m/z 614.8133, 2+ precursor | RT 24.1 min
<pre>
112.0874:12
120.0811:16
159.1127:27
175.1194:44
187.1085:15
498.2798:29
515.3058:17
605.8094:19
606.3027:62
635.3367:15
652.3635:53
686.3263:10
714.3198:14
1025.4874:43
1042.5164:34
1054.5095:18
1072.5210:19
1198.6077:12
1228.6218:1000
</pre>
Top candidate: SVFNEHPSRR [probable]
Modified residues: none
Intensity explained: 98%
Bonds covered: 4 of 9
Species: Homo sapiens
What each peak is: 1228.6218: prec, 606.3027: prec-NH3++, 652.3635: y5, 175.1194: y1, 1025.4874: y8-NH3, 1042.5164: y8, 498.2798: y4-NH3, 159.1127: a2, 605.8094: prec-H2O++, 1054.5095: b9, 515.3058: y4, 120.0811: imm F, 187.1085: b2, 635.3367: y5-NH3, 714.3198: b6, 112.0874: imm R-NH3, 686.3263: a6

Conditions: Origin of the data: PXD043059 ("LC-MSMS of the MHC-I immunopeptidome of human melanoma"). Sample: Homo sapiens. Recorded for this sample: extract: MHC class I immunoprecipitated peptides. Peptides analyzed as is, no protease digest. Tandem mass spectra were obtained on orbitrap.